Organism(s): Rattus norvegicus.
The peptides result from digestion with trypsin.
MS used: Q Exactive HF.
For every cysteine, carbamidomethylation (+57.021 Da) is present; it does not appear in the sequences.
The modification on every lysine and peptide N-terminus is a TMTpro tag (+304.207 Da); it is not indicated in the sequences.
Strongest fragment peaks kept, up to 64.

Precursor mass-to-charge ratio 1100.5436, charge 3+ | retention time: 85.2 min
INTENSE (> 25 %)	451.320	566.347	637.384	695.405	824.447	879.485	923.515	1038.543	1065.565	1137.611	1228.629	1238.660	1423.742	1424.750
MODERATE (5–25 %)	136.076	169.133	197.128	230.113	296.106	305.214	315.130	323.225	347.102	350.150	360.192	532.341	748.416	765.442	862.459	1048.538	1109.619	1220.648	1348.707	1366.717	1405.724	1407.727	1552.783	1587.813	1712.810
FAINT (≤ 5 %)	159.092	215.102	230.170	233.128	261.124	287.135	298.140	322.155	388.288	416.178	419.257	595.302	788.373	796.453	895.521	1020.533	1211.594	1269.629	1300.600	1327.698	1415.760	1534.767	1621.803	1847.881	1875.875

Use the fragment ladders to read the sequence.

The precursor, m/z 1100.5436 with charge state 3+, has neutral mass 3298.609 Da.

y ladder from the C-terminus, baseline water + proton = 19.018:
y1 451.320: +432.302 = K(+304.21)
y2 566.347: +115.027 = D
y3 637.384: +71.037 = A
y4 765.442: +128.058 = Q
y5 879.485: +114.043 = N
y6 1065.565: +186.080 = W
y7 1228.629: +163.064 = Y
y8 1327.698: +99.069 = V
y9 1424.750: +97.052 = P
y10 1587.813: +163.063 = Y
Mass difference, last y ion to MH+: 1711.80 = unidentified residues

Here is the b series, read from the N-terminus and starting from a proton (1.007):
b 419.257: +418.250 = maybe N, or G + G, after taking off the terminal +304.21
b 532.341: +113.084 = L/I
b 695.405: +163.064 = Y
b 824.447: +129.042 = E
b 923.515: +99.068 = V
b 1038.543: +115.028 = D
b 1137.611: +99.068 = V
b 1238.660: +101.049 = T
b 1366.717: +128.057 = Q
b 1423.742: +57.025 = G
b 1552.783: +129.041 = E
b 1712.810: +160.027 = C(+57.02)
b 1875.875: +163.065 = Y

That gives [418.250 Da]LYEVDVTQGECYPVYWNQADK; these steps do not settle the rest. Each L may be isoleucine.

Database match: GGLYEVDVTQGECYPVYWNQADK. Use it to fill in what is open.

- [+304.2071]-GG: calculated 418.250, observed 418.250
Whole peptide: calculated 3298.610 Da, measured 3298.609.

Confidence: 0.99
Assigned peaks:
451.320  y1
566.347  y2
637.384  y3
765.442  y4
879.485  y5
1065.565  y6
1228.629  y7
1327.698  y8
1424.750  y9
1587.813  y10
419.257  b2
532.341  b3
695.405  b4
824.447  b5
923.515  b6
1038.543  b7
1137.611  b8
1238.660  b9
1366.717  b10
1423.742  b11
1552.783  b12
1712.810  b13
1875.875  b14
748.416  y4-NH3
862.459  y5-NH3
1048.538  y6-NH3
1211.594  y7-NH3
1407.727  y9-NH3
1020.533  b7-H2O
1220.648  b9-H2O
1348.707  b10-H2O
1405.724  b11-H2O
1534.767  b12-H2O
796.453  a5
895.521  a6
1109.619  a8
1847.881  a14
169.133  internal PV-CO
197.128  internal PV
215.102  internal VD
230.113  internal TQ
233.128  internal YP-CO
261.124  internal YP
287.135  internal TQG
315.130  internal QGE
322.155  internal YW-CO
347.102  internal GEC
350.150  internal YW
360.192  internal YPV
416.178  internal TQGE
788.373  internal PVYWNQ
136.076  imm(Y)
159.092  imm(W)
305.214  tag ion